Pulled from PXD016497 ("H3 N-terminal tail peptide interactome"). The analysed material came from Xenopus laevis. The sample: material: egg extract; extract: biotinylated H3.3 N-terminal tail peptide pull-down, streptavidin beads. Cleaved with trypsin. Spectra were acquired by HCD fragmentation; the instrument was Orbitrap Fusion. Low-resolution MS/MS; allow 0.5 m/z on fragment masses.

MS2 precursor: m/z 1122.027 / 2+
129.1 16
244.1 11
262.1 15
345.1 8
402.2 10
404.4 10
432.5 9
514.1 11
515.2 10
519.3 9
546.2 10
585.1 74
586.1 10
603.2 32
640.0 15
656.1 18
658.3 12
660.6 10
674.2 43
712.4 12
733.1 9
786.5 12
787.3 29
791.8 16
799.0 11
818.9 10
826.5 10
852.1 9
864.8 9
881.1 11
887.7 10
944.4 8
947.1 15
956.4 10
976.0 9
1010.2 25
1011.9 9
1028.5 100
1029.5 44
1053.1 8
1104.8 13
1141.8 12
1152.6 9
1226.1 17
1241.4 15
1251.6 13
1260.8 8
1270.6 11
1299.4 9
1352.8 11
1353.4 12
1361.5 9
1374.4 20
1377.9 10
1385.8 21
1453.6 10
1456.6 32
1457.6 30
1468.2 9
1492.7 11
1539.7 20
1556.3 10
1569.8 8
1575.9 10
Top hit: (ac)-SEDGTAAIADEIPEQQNAVSR
Confidence: 0.99
Backbone bonds with an ion: 7 of 20; Organism: Xenopus laevis; Observed mass: 2242.039 Da; Stretches of unproven order: S1-A6, A9-D10, E11-I12, P13-Q16, N17-V19, S20-R21
Ion assignments: 262.1 is y2, 546.2 is y5, 1028.5 is y9, 1270.6 is y11, 1456.6 is y13, 1569.8 is y14, 603.2 is b6, 674.2 is b7, 787.3 is b8, 244.1 is y2-H2O, 514.1 is b5-H2O, 585.1 is b6-H2O, 656.1 is b7-H2O, 586.1 is b6-H2O isotope, 1029.5 is y9 isotope, 1457.6 is y13 isotope